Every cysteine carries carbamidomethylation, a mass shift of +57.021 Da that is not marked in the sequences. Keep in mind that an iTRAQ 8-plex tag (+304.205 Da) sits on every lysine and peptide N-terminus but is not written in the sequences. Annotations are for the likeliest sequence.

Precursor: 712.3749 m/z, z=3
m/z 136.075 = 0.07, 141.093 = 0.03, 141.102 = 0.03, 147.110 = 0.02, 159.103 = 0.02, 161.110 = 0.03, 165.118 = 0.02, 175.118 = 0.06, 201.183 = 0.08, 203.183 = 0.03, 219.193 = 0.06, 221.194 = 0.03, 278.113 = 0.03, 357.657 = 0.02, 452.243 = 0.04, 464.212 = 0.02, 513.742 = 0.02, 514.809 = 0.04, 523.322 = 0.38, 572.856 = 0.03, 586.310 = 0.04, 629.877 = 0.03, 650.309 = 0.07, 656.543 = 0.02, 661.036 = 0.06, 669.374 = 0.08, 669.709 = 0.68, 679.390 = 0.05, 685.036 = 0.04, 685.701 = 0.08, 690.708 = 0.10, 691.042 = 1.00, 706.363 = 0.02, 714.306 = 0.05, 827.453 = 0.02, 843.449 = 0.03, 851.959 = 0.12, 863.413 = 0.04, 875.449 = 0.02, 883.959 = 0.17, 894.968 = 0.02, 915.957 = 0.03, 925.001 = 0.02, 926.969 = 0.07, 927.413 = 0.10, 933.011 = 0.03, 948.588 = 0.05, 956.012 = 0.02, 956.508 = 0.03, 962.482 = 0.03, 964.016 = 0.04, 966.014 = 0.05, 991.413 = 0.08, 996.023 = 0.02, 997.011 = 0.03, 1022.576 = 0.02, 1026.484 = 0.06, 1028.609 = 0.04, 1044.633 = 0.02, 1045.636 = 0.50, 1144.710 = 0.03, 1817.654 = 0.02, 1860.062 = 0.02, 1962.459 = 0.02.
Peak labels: imm Y 136.08, y1+ 175.12, b1+ 452.24, y7-NH3++ 514.81, y7++ 523.32, y8++ 572.86, y9++ 629.88, b3-CH4SO+ 650.31, parent-CH4SO+++ 691.04, b3+ 714.31, b5-CH4SO+ 927.41, y6+ 948.59, b5+ 991.41, b6-CH4SO+ 1026.48, y7-NH3+ 1028.61, y7+ 1045.64, y8+ 1144.71
Match: M(ox)M(ox)DYNVPGGKLNR [99%]
Modified residues: oxidation on M1 and oxidation on M2
Chemical formula: C77[13C]14H151N25[15N]2O27S2
Mass error: -4.5 ppm
Observed mass: 2134.103 Da
Order not shown by the fragments: M2-D3, G8-N12

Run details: The origin of the sample is Phaeodactylum tricornutum. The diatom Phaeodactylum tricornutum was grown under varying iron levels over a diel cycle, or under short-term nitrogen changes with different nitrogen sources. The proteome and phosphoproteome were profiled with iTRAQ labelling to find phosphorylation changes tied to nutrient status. Sample conditions: material: cells; fraction: fraction 4. Mass spectrometer used: LTQ Orbitrap Velos.